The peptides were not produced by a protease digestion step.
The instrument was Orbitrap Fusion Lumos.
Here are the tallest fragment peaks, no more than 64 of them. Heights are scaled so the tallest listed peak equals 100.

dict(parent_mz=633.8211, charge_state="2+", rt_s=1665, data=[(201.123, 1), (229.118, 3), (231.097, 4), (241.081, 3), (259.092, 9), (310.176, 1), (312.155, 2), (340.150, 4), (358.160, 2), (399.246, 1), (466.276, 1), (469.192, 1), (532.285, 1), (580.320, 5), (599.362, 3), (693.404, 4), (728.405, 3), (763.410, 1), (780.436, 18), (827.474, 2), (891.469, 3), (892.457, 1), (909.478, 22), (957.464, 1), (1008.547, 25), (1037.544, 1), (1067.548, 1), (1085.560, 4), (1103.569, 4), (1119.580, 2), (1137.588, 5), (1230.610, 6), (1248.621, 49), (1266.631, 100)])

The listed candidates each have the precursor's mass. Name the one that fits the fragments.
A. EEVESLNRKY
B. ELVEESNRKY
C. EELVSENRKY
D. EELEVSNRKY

Answer: A
The matched b and y ions number 12 for A, 6 for B, 8 for C and 8 for D.

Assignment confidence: 0.99
Annotation: parent 1266.631, y8 1008.547, y7 909.478, y6 780.436, b2 259.092, y4 580.320, y9 1137.588, y5 693.404, b9 1085.560, b3-H2O 340.150, a2 231.097, b2-H2O 241.081, y7-H2O 891.469, internal EV 229.118, b3 358.160, y9-H2O 1119.580, b9-H2O 1067.548, b8 957.464, y7-NH3 892.457, internal SL 201.123, y2 310.176, y6-NH3 763.410, internal NRK 399.246, y3 466.276, b4-H2O 469.192